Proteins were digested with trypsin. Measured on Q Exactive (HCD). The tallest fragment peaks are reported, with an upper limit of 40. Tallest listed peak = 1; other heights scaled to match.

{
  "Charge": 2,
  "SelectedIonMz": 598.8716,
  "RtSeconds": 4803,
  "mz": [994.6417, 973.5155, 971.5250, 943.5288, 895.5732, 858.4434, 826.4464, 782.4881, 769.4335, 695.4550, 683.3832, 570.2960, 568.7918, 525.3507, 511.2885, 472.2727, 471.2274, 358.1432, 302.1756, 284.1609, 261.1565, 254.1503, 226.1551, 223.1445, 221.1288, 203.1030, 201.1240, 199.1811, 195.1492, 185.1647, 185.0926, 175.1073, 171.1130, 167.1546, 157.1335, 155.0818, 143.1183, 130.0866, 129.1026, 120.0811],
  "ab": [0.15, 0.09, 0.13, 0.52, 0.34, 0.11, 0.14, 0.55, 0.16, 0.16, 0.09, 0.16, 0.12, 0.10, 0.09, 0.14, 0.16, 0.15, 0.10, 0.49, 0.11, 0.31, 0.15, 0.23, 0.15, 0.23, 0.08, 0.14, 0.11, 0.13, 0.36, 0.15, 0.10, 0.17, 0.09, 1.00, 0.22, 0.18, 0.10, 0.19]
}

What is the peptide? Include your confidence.
TTVISAVGTIVK[Label:13C(6)15N(2)], very high, 99%

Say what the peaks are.
525.35 y5, 695.46 y7, 782.49 y8, 895.57 y9, 994.64 y10, 203.10 b2, 302.18 b3, 185.09 b2-H2O, 284.16 b3-H2O, 175.11 a2

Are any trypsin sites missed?
None were missed.

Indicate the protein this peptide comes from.
SAP30-binding protein (SAP30BP, Q9UHR5), residues 293 to 304.

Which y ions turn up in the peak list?
y5, y7, y8, y9 and y10.